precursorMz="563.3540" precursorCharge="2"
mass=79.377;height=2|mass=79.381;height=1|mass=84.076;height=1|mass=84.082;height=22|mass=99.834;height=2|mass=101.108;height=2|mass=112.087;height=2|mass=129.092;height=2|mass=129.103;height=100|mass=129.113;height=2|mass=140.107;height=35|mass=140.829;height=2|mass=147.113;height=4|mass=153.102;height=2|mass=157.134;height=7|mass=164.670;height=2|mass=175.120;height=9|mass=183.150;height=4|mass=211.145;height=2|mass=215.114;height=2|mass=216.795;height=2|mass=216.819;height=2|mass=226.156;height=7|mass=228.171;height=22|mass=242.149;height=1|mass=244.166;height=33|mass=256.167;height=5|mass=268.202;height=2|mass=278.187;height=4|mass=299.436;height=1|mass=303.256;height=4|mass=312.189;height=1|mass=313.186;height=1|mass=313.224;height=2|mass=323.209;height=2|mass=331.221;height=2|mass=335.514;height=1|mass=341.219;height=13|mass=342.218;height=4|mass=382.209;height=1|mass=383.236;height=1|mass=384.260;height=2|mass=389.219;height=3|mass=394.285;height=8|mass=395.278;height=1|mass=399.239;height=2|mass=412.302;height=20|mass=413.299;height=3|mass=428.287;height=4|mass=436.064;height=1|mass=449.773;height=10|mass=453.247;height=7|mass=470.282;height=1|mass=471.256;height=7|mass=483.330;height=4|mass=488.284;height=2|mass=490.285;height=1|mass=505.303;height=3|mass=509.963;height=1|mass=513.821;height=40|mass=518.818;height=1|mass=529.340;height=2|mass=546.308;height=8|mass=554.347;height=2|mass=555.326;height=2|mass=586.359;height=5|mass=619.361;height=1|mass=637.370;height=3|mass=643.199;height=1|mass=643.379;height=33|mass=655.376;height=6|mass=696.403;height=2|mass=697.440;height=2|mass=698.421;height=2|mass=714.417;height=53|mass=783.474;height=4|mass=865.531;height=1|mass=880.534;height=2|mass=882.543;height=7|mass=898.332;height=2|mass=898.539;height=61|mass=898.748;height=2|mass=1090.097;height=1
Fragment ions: 129.103: y1-H2O; 898.539: y8; 714.417: y7; 513.821: y9++; 643.379: y6; 244.166: y2; 84.082: K-NH3 immonium; 228.171: b2; 449.773: y8++; 394.285: b3-H2O; 226.156: y2-H2O; 882.543: b8; 256.167: internal K(prop)A; 586.359: y5; 147.113: y1; 483.330: b4; 428.287: y3; 505.303: y9-NH3++; 554.347: precursor-H2O++; 313.224: internal KK(prop); 211.145: b2-NH3; 880.534: y8-H2O; 529.340: y4; 384.260: internal KK(prop)A; 101.108: K immonium; 698.421: b7; 696.403: y7-H2O; 313.186: y6-H2O++
Ranked matches: {"VKK(prop)AGGTK(prop)PK": "90%"}
Modifications: propionylation on K3 and propionylation on K8
Precursor error: +1.5 ppm
Bond coverage: 9 of 9
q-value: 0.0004
Protein: Histone H1.2 (H1-2, P16403)
Residues: 120-129

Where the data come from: Material from Homo sapiens was analysed. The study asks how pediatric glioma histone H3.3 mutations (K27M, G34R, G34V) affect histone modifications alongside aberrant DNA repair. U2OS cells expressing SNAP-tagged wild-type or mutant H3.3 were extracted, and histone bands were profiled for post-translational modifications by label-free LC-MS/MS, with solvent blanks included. Recorded for this sample: strain: U2OS; material: cells (histone gel bands from total extract). Digestion: trypsin. Instrument = Q Exactive HF; fragmentation = HCD.